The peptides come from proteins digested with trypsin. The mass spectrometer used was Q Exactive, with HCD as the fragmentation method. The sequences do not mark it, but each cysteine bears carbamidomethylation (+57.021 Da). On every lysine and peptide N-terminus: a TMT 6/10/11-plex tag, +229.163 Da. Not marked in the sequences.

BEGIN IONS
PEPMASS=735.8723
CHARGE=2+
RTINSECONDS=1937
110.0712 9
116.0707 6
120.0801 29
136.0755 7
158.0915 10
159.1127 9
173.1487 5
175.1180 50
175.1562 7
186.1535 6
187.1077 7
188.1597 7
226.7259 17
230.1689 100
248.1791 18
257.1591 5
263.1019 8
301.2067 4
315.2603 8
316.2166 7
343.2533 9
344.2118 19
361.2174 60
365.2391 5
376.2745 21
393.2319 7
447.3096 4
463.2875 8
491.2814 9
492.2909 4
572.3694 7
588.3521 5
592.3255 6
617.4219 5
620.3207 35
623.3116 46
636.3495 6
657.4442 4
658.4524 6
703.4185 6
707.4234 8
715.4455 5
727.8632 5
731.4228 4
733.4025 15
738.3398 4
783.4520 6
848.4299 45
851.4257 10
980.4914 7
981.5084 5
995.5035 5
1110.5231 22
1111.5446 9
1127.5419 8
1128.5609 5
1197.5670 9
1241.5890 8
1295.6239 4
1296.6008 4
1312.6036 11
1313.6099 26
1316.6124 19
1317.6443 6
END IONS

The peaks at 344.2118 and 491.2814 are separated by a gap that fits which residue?
The peaks are 147.0696 apart, matching phenylalanine (F) with residue mass 147.0684.

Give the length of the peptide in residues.
10 residues in total.

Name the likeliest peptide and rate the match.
{"NFEIDFDSVR": "99%"}

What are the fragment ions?
- whole tag, 230.1689
- y3, 361.2174
- y1, 175.1180
- y5, 623.3116
- b5, 848.4299
- b3, 620.3207
- F immonium, 120.0801
- b7, 1110.5231
- b1, 344.2118
- b4, 733.4025
- y1-NH3, 158.0915
- y7, 851.4257
- b2, 491.2814
- b8, 1197.5670
- b7 M+1, 1111.5446
- internal-SV-CO, 159.1127
- a2, 463.2875
- y9, 1127.5419
- internal-DF, 263.1019
- a1, 316.2166
- internal-SV, 187.1077
- a3, 592.3255
- b6, 995.5035
- y9 M+1, 1128.5609
- y2-NH3, 257.1591
- y6, 738.3398
- b2 M+1, 492.2909

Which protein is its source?
Cystine lyase CORI3 (CORI3, Q9SUR6), residues 158 to 167 (other genes whose proteins hold it: 1).

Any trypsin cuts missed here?
None present.

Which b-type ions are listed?
b1, b2, b3, b4, b5, b6, b7 and b8.